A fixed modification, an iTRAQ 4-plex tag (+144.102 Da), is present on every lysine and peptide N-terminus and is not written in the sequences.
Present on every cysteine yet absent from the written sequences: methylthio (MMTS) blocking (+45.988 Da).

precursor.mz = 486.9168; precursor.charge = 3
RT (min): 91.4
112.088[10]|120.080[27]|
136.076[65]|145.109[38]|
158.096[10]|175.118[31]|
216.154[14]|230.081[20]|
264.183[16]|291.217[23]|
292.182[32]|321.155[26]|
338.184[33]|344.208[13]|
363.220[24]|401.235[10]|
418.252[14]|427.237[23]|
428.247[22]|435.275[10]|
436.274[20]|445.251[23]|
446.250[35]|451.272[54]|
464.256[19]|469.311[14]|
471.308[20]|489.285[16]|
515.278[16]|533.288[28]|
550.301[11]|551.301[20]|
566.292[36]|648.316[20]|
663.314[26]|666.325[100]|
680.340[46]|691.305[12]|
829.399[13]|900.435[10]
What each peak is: y1 175.118 | y2 338.184 | y3 451.272 | y4 566.292 | y5 680.340 | b1 292.182 | b2 363.220 | b3 464.256 | b4 551.301 | b5 666.325 | y1-NH3 158.096 | y2-NH3 321.155 | y5-NH3 663.314 | b3-H2O 446.250 | b4-H2O 533.288 | b5-H2O 648.316 | a1 264.183 | a3 436.274 | immonium R-NH3 112.088 | immonium F 120.080 | immonium Y 136.076 | cleaved tag 145.109
Best candidate: FATSDLNDLYR (99%)
Modifications: only the fixed ones; Elemental formula: C62[13C]3H99N16[15N]O21; Theoretical neutral mass: 1457.7272 Da; Protein match: DNA-directed RNA polymerase subunit beta' (rpoC, A0A179B8W5); Protein's organism: Acidithiobacillus ferrooxidans; Observed mass: 1457.729 Da

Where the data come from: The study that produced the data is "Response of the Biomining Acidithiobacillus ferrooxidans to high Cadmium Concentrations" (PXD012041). Sample: Acidithiobacillus ferrooxidans ATCC 53993. The sample: strain: ATCC 53993; material: cells; itraq mix: control (114), adapted to 100 mM CdSO4 (115), 60 min shock in 75 mM CdSO4 (116). Cleavage enzyme: trypsin. Instrument | TripleTOF 5600.